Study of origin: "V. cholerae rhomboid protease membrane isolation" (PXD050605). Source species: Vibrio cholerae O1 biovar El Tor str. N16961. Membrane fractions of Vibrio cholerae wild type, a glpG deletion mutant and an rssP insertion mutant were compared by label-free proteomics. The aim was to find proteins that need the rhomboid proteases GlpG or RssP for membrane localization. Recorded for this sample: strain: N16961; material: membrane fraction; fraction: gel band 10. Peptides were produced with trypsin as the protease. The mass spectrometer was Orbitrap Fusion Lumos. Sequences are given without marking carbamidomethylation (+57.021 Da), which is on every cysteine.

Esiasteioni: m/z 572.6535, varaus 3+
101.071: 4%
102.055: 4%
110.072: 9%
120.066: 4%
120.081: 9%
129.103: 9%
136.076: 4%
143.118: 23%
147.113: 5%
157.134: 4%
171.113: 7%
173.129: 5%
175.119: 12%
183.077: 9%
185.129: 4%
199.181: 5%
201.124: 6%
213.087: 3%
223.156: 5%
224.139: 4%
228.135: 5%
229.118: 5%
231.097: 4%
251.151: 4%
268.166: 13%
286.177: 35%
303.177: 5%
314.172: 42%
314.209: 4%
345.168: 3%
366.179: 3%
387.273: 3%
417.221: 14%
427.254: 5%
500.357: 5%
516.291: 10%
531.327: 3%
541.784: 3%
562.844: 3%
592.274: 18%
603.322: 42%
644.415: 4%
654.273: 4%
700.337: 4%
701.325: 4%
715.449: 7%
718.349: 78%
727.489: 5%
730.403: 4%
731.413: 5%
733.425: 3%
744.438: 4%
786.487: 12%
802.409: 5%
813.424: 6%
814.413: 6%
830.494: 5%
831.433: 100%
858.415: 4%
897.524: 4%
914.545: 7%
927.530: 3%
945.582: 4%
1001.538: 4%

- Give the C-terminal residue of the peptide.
  R (arginine).

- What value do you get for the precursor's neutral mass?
  1714.939 Da [(m/z − 1.00728) × 3].

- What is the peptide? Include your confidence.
  HIDPEPLQAALDKLR [99%]

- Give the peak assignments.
  101.071  immonium Q
102.055  immonium E
110.072  immonium H
175.119  y(1)
223.156  a(2)
251.151  b(2)
345.168  b(6)(2+)
366.179  b(3)
531.327  y(4)
562.844  y(10)(2+)
592.274  b(5)
644.415  y(5)
715.449  y(6)
786.487  y(7)
802.409  b(7)
897.524  y(8)-17
914.545  y(8)

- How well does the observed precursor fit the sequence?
  The expected m/z is 572.6528, making the error +1.2 ppm.

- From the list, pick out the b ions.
  b2, b3, b5, b6 and b7.

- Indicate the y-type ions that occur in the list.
  y1, y4, y5, y6, y7, y8 and y10.

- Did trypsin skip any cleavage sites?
  1 found, after K13.